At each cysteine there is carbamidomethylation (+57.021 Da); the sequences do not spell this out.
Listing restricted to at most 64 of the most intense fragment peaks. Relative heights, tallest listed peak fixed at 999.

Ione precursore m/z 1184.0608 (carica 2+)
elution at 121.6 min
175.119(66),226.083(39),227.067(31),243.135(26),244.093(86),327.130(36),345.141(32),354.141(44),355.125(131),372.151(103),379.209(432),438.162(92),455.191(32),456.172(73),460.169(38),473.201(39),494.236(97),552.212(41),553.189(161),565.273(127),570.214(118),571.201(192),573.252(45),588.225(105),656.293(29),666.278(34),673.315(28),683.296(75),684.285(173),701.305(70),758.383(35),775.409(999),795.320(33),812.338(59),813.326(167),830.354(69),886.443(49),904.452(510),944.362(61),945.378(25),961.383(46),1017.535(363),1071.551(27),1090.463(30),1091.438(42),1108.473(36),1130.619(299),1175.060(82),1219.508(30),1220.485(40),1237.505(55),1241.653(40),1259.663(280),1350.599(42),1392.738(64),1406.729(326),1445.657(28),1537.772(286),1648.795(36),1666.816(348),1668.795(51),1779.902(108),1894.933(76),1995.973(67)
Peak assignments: {"775.409": "y7", "904.452": "y8", "379.209": "y3", "1017.535": "y9", "1666.816": "y14", "1406.729": "y12", "1130.619": "y10", "1537.772": "y13", "1259.663": "y11", "571.201": "b5-NH3", "684.285": "b6-NH3", "813.326": "b7-NH3", "355.125": "b3-NH3", "565.273": "y5", "570.214": "b5-H2O", "1779.902": "y15", "588.225": "b5", "372.151": "b3", "494.236": "y4", "244.093": "b2", "1175.060": "p-H2O^2", "1894.933": "y16", "683.296": "b6-H2O", "456.172": "b4-NH3", "701.305": "b6", "830.354": "b7", "1995.973": "y17", "175.119": "y1", "944.362": "b8-NH3", "812.338": "b7-H2O", "1237.505": "b10", "886.443": "y8-H2O", "354.141": "b3-H2O", "1091.438": "b9-NH3", "1350.599": "b11", "1220.485": "b10-NH3", "1241.653": "y11-H2O", "226.083": "b2-H2O", "473.201": "b4", "460.169": "int DQTD", "1648.795": "y14-H2O", "327.130": "int DQT-H2O", "758.383": "y7-NH3", "455.191": "b4-H2O", "345.141": "int DQT", "227.067": "b2-NH3", "673.315": "a6", "1445.657": "b12-H2O", "243.135": "int IE"}
Matches:
1. QDQTDIEMFELLEPIADGFR	firm
Molecular formula: C104H159N25O36S | Monoisotopic mass: 2366.1100 Da | Explained intensity: 90% | Cleavages seen: 16 of 19 | Species: Escherichia coli | Precursor neutral mass: 2366.107 Da

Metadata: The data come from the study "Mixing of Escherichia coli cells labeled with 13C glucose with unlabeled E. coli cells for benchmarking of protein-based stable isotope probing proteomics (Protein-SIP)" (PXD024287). The sample material stems from Escherichia coli. Benchmark for protein-based stable isotope probing (Protein-SIP) algorithms. Escherichia coli was grown to near-complete labeling on M9 glucose in which 1% or 10% of the glucose was single-carbon (13C2) or fully labeled (13C1-6) 13C glucose, in triplicate cultures. Labeled cells were then mixed with unlabeled cells at fixed ratios (50% to 99% unlabeled) to test quantification of partial labeling. Experimental condition: strain: K-12; material: cell pellet; medium: M9 minimal medium with glucose. Proteolysis was carried out with trypsin. For these measurements the instrument was Q Exactive Plus and fragmentation was done by HCD.